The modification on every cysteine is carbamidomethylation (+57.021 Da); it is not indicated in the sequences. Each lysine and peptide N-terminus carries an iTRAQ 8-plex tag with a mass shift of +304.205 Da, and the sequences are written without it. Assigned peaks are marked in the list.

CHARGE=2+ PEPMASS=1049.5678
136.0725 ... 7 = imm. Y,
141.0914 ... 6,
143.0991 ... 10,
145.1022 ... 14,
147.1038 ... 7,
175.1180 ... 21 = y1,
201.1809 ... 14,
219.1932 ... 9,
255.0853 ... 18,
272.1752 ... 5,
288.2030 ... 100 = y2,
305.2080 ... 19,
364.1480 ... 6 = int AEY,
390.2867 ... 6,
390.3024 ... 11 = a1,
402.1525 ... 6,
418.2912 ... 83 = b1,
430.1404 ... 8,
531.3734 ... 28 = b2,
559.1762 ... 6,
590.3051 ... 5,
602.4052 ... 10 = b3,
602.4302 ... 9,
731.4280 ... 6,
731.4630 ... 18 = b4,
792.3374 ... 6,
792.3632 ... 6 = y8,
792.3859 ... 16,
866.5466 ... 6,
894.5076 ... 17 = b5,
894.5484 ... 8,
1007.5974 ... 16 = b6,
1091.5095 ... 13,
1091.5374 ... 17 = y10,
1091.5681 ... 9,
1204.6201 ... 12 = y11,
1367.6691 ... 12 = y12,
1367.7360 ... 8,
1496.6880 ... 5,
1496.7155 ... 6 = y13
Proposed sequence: IIAEYIWIGGSGMDIR
Confidence: 99%
Modifications: only the fixed ones
Calculated monoisotopic mass: 2097.1236 Da
Precursor error: -1.2 ppm
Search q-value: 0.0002
Precursor neutral mass: 2097.121 Da

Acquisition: Sample organism: Arachis hypogaea. The sample: run type: fraction series; material: shell; extract: high-pH reversed-phase peptide fraction; itraq channels: mixed treatment conditions. The protease here was trypsin. Measured on TripleTOF 5600.